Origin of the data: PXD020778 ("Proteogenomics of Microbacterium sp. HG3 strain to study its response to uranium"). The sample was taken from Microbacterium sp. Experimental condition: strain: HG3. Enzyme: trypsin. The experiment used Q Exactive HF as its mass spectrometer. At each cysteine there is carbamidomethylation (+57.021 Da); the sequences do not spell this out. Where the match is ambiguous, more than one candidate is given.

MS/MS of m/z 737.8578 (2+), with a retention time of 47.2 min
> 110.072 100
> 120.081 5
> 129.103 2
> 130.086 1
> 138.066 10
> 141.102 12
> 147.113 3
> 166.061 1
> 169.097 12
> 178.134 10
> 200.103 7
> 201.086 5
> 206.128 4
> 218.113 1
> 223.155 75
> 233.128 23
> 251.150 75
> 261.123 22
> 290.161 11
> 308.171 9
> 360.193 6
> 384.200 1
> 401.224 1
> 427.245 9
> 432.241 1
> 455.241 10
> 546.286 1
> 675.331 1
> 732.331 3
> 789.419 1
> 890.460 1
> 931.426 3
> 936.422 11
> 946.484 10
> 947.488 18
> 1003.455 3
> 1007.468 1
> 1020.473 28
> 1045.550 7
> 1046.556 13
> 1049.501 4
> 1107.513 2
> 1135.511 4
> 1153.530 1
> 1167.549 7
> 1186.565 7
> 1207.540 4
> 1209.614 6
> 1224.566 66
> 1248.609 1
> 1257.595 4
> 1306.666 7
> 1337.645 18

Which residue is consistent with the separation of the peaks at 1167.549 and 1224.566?
The residue mass of glycine (G) is 57.021, which matches the gap of 57.017.

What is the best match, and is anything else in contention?
HLGFPFRSEDAQA
Assignment confidence: 99%

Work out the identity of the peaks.
110.07 imm H, 120.08 imm F, 200.10 y2-H2O, 201.09 y2-NH3, 218.11 y2, 223.16 a2, 251.15 b2, 290.16 b3-H2O, 308.17 b3, 427.25 a4, 455.24 b4, 732.33 internal PFRSED, 1003.46 y9-NH3, 1020.47 y9, 1167.55 y10, 1186.57 b10, 1207.54 y11-NH3, 1224.57 y11, 1257.60 b11, 1337.65 y12

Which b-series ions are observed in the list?
b2, b3, b4, b10 and b11.